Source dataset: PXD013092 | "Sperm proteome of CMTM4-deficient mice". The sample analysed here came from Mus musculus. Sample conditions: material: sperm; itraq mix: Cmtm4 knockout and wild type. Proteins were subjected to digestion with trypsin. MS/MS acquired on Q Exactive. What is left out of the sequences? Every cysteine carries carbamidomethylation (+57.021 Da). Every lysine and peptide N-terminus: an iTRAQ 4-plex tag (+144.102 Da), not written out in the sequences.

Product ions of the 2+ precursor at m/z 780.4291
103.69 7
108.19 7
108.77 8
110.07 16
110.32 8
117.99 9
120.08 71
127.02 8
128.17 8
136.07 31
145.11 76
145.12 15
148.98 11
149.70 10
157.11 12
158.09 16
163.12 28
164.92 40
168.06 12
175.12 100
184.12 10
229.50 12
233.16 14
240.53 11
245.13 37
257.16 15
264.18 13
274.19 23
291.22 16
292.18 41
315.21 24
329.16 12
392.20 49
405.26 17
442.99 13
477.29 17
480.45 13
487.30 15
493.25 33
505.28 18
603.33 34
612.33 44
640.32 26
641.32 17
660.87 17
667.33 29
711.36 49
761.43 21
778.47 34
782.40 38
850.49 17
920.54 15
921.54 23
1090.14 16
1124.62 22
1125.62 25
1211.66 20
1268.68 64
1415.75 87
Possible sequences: {"FGSGFAAPFFIVR": "99%"}
Modified residues: only the fixed ones
Molecular formula: C75[13C]3H110N17[15N]O16
Monoisotopic mass: 1558.8418 Da
Neutral mass: 1558.844 Da
Cleavage: one end was not made by the enzyme
Order not fixed by the main ion series: P8-I11
Explained peaks: y1 (175.12), intact tag (145.11), imm F (120.08), y12 (1268.68), internal PFF (392.20), b6 (711.36), a5 (612.33), b1 (292.18), b7 (782.40), internal PF (245.13), y6 (778.47), b4 (493.25), b5 (640.32), y10 isotope (1125.62), y2 (274.19), y10 (1124.62), y6-NH3 (761.43), y11 (1211.66), internal PFFI (505.28), y1-NH3 (158.09), y2-NH3 (257.16), y8 (920.54), a1 (264.18), y1-H2O (157.11)